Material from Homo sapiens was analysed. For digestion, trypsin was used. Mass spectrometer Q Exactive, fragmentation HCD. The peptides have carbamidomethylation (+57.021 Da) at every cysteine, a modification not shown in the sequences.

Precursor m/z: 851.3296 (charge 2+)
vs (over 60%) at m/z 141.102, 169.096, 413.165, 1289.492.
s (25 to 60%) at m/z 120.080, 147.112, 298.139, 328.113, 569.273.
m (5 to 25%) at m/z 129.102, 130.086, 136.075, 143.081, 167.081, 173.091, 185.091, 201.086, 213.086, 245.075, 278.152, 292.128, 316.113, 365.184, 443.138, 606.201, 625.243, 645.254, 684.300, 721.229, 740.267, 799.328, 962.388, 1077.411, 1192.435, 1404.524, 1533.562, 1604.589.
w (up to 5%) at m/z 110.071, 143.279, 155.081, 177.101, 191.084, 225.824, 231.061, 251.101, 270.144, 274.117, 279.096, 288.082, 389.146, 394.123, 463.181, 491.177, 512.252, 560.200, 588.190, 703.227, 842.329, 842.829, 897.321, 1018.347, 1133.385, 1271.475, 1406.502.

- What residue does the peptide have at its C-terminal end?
  Lysine, written K.

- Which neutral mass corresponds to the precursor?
  1700.645 Da, which is the difference m/z − 1.00728 multiplied by 2.

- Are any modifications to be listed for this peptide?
  No, none.

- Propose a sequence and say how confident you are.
  PAEDPDDYDDGFSMK
Chance of being right: 0.99

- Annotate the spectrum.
  120.080 (imm(F)), 129.102 (y1-H2O), 130.086 (y1-NH3), 136.075 (imm(Y)), 141.102 (a2), 147.112 (y1), 169.096 (b2), 173.091 (int AE-CO), 185.091 (int DP-CO), 201.086 (int AE), 213.086 (int DP), 231.061 (int DD), 245.075 (int ED), 251.101 (int DY-CO), 270.144 (a3), 274.117 (int GFS-H2O), 278.152 (y2), 279.096 (int DY), 288.082 (int DDG), 292.128 (int GFS), 298.139 (b3), 316.113 (int AED), 328.113 (int DPD), 365.184 (y3), 394.123 (int DDY), 413.165 (b4), 443.138 (int DPDD), 491.177 (int PDDY), 512.252 (y4), 569.273 (y5), 606.201 (int PDDYD), 625.243 (b6), 645.254 (y11 2+), 684.300 (y6), 721.229 (int PDDYDD), 740.267 (b7), 799.328 (y7), 842.329 (precursor-H2O 2+), 842.829 (precursor-H2O 2+ 13C), 962.388 (y8), 1077.411 (y9), 1133.385 (b10), 1192.435 (y10), 1271.475 (y11-H2O), 1289.492 (y11), 1404.524 (y12), 1406.502 (b13-H2O), 1533.562 (y13), 1604.589 (y14)

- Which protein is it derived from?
  SWI/SNF-related matrix-associated actin-dependent regulator of chromatin subfamily E member 1 (SMARCE1, Q969G3), residues 175 to 189.

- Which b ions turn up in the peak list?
  b2, b3, b4, b6, b7 and b10.